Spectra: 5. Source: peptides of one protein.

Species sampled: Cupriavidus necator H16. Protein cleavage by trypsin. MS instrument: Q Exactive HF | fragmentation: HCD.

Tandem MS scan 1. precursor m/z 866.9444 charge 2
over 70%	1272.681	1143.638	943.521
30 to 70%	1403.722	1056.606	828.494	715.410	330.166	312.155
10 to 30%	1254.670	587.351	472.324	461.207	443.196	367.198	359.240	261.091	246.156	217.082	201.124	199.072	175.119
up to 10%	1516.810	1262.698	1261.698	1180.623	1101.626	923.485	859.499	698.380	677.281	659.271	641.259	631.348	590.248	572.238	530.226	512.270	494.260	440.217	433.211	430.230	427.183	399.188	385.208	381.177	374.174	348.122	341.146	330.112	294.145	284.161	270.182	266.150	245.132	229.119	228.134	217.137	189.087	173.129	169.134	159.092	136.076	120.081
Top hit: ESLMESIDIQDIIAR
Confidence: 99%
Annotated peaks: int. SL-CO (173.13); y1+ (175.12); a2+ (189.09); b2-H2O+ (199.07); int. SL (201.12); b2+ (217.08); int. LM-CO (217.14); int. ID (229.12); int. LM (245.13); y2+ (246.16); int. ME (261.09); b3-H2O+ (312.16); int. MES-H2O (330.11); b3+ (330.17); int. MES (348.12); y3+ (359.24); int. LME (374.17); a4+ (433.21); b4-H2O+ (443.20); b4+ (461.21); y4+ (472.32); b5-H2O+ (572.24); y5+ (587.35); b5+ (590.25); b6-H2O+ (659.27); b6+ (677.28); y6-NH3+ (698.38); y6+ (715.41); y7+ (828.49); y8+ (943.52); y9+ (1056.61); y10+ (1143.64); y11-H2O+ (1254.67); y11+ (1272.68); y12+ (1403.72); y13+ (1516.81)

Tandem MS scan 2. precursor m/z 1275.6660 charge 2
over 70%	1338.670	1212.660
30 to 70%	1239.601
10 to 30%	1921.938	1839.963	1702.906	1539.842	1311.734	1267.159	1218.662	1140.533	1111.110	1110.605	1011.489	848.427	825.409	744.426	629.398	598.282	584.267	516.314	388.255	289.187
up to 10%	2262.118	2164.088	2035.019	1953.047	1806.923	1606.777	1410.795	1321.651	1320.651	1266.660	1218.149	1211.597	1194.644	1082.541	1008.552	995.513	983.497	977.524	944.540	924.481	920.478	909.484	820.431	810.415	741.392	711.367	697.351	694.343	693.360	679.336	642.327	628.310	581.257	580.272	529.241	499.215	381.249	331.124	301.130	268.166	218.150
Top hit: DNTPAVIHYEVVPGNTVDIQVAAK
Confidence: 99%
Annotated peaks: y2+ (218.15); int. PAV (268.17); y3+ (289.19); int. HY (301.13); b3+ (331.12); int. PAVI (381.25); y4+ (388.26); b5+ (499.22); y5+ (516.31); int. HYEV (529.24); b6-H2O+ (580.27); b6-NH3+ (581.26); int. PGNTVD (584.27); b6+ (598.28); y6+ (629.40); b7-H2O+ (693.36); b7-NH3+ (694.34); b7+ (711.37); y7+ (744.43); a8+ (820.43); b8+ (848.43); y17++ (920.48); y9+ (944.54); a9+ (983.50); b9+ (1011.49); y21++ (1110.61); y21++ isotope (1111.11); b10+ (1140.53); y12-H2O+ (1194.64); y12+ (1212.66); y23++ (1218.15); b11+ (1239.60); precursor-H2O++ (1266.66); precursor-NH3++ (1267.16); y13+ (1311.73); b12-H2O+ (1320.65); b12-NH3+ (1321.65); b12+ (1338.67); y14+ (1410.80); y15+ (1539.84); b15+ (1606.78); y16+ (1702.91); y17+ (1839.96); b18+ (1921.94); y18+ (1953.05); b19+ (2035.02)

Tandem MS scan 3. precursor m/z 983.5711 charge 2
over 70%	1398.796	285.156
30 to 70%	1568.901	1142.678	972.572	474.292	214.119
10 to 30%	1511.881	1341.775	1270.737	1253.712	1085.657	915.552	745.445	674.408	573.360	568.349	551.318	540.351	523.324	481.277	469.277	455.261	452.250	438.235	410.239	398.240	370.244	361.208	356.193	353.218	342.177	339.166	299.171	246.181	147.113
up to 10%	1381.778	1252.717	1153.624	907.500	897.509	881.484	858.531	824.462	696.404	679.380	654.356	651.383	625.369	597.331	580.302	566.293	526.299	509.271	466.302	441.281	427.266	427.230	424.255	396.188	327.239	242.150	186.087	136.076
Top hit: VNALGIGAQGLGGLATVLDVK
Confidence: 99%
Annotated peaks: y1+ (147.11); int. NA (186.09); b2+ (214.12); int. ALG (242.15); y2+ (246.18); b3+ (285.16); int. NAL (299.17); int. NALG (356.19); y3+ (361.21); a4+ (370.24); b4+ (398.24); a5+ (427.27); b5-NH3+ (438.24); b5+ (455.26); y4+ (474.29); a6+ (540.35); b6-NH3+ (551.32); b6+ (568.35); y5+ (573.36); b7+ (625.37); y6+ (674.41); b8-NH3+ (679.38); b8+ (696.40); y7+ (745.45); b9+ (824.46); y8+ (858.53); b10+ (881.48); y9+ (915.55); y10+ (972.57); y11+ (1085.66); y12+ (1142.68); y13-H2O+ (1252.72); y13-NH3+ (1253.71); y13+ (1270.74); y14+ (1341.78); y15-NH3+ (1381.78); y15+ (1398.80); y16+ (1511.88); y17+ (1568.90)

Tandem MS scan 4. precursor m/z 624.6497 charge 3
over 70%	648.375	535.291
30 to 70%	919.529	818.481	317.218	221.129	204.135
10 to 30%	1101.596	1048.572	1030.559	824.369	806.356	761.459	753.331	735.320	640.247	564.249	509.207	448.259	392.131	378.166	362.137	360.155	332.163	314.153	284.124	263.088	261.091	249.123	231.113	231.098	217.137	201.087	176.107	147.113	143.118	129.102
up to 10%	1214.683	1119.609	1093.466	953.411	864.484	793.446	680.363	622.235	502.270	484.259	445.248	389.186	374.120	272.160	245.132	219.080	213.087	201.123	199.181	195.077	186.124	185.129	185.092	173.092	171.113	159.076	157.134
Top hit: FTEMMLAETGLISMIGK
Confidence: 99%
Annotated peaks: y1-H2O+ (129.10); int. GL-CO (143.12); y1+ (147.11); int. LA-CO (157.13); int. TG (159.08); int. GL (171.11); int. AE-CO (173.09); int. LA (185.13); y2-H2O+ (186.12); int. AE (201.09); int. IS (201.12); y2+ (204.14); int. TE-H2O (213.09); int. ML-CO (217.14); int. SM (219.08); a2+ (221.13); int. TE (231.10); b2-H2O+ (231.11); int. ML (245.13); b2+ (249.12); int. EM (261.09); int. MM (263.09); int. TGL (272.16); int. ISM-H2O (314.15); y3+ (317.22); int. ISM (332.16); b3-H2O+ (360.16); int. TEM (362.14); int. EMM-H2O (374.12); b3+ (378.17); int. SMIG (389.19); int. EMM (392.13); int. LISM (445.25); y4+ (448.26); b4+ (509.21); y5+ (535.29); b5-H2O+ (622.24); b5+ (640.25); y6+ (648.38); b6-H2O+ (735.32); b6+ (753.33); y7+ (761.46); b7-H2O+ (806.36); y8+ (818.48); b7+ (824.37); y9+ (919.53); b8+ (953.41); y10-H2O+ (1030.56); y10+ (1048.57); b10-H2O+ (1093.47); y11-H2O+ (1101.60); y11+ (1119.61); y12-H2O+ (1214.68)

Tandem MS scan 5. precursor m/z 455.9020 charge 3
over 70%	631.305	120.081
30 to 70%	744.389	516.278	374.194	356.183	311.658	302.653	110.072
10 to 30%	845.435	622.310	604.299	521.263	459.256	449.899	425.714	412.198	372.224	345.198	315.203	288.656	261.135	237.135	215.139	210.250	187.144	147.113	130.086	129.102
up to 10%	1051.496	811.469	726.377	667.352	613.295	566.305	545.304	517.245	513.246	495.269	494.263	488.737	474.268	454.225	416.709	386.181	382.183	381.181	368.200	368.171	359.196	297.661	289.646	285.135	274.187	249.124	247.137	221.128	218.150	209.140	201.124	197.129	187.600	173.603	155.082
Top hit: HVHFTLDGSGPAK
Confidence: 99%
Annotated peaks: H immonium (110.07); F immonium (120.08); y1-H2O+ (129.10); y1-NH3+ (130.09); y1+ (147.11); int. GP (155.08); int. TL-CO (187.14); b3++ (187.60); int. TL-H2O (197.13); y2-NH3+ (201.12); a2+ (209.14); int. TL (215.14); y2+ (218.15); y5-H2O++ (221.13); b2+ (237.14); int. FT (249.12); b4++ (261.14); int. HF (285.14); b5-H2O++ (302.65); b5++ (311.66); y3+ (315.20); b3-H2O+ (356.18); b6-H2O++ (359.20); int. HFT-H2O (368.17); b6++ (368.20); y4+ (372.22); b3+ (374.19); int. HFT (386.18); b7-H2O++ (416.71); b7++ (425.71); precursor-H2O+++ (449.90); b8++ (454.23); y5+ (459.26); b9-H2O++ (488.74); y6+ (516.28); b10-H2O++ (517.25); b4+ (521.26); b5-H2O+ (604.30); y7-H2O+ (613.30); b5+ (622.31); y7+ (631.31); y8-H2O+ (726.38); y8+ (744.39); y9+ (845.44); b10+ (1051.50)

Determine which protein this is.
Fumarate hydratase class I (fumA, Q0K8Q6).

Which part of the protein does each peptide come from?
DNTPAVIHYEVVPGNTVDIQVAAK (127-150), ESLMESIDIQDIIAR (207-221), VNALGIGAQGLGGLATVLDVK (238-258), HVHFTLDGSGPAK (282-294), FTEMMLAETGLISMIGK (401-417).

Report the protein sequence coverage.
The sequence coverage is 90 of 507 residues, equal to 18%.